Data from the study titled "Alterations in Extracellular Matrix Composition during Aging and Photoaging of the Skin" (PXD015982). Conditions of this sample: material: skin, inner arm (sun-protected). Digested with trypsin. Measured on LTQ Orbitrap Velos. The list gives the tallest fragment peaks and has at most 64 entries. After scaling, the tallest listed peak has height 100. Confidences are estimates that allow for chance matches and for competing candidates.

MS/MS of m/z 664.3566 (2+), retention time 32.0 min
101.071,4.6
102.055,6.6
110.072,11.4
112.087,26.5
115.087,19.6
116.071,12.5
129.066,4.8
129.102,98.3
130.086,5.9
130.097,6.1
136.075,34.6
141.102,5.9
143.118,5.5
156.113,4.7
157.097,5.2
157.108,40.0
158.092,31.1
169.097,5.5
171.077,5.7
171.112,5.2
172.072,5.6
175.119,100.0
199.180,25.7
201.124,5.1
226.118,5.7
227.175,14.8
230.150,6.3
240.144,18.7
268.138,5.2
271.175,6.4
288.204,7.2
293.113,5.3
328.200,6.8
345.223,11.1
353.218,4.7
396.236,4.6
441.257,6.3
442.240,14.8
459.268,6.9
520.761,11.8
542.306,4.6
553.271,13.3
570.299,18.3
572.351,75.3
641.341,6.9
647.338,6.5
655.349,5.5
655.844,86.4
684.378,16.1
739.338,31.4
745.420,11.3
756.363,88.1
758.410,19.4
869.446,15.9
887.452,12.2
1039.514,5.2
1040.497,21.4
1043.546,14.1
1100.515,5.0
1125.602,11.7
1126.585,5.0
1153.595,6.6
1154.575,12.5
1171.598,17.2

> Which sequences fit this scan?
RQGVEADINGLR (confidence 99%)

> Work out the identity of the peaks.
y1 +R at 175.119, y2 +L at 288.204, y3 +G at 345.223, y4 +N at 459.268, y5 +I at 572.351, y7 +AD at 758.410, y8 +E at 887.452, y10 +GV at 1043.546, y11 +Q at 1171.598, b4 at 441.257, b5 +E at 570.299, b6 +A at 641.341, b7 +D at 756.363, b8 +I at 869.446, b10 +NG at 1040.497, b10++ at 520.761, b11 +L at 1153.595, y1-H2O at 157.108, y1-NH3 at 158.092, y2-NH3 at 271.175, y3-NH3 at 328.200, y4-NH3 at 442.240, y11-NH3 at 1154.575, b2-NH3 at 268.138, b5-NH3 at 553.271, b7-NH3 at 739.338, a5 at 542.306, a11 at 1125.602, parent-H2O++ at 655.349, parent-NH3++ at 655.844, int. GV-CO at 129.102, int. GL-CO at 143.118, int. GV at 157.097, int. GL at 171.112, int. NG at 172.072, imm Q at 101.071, imm E at 102.055, imm R-NH3 at 112.087

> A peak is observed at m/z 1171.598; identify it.
mz=1171.598; ion=y11; description=the last 11 residues (QGVEADINGLR), charge 1+

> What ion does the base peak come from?
The identity of the m/z 175.119 peak is y1: the last residue (R), charge 1+.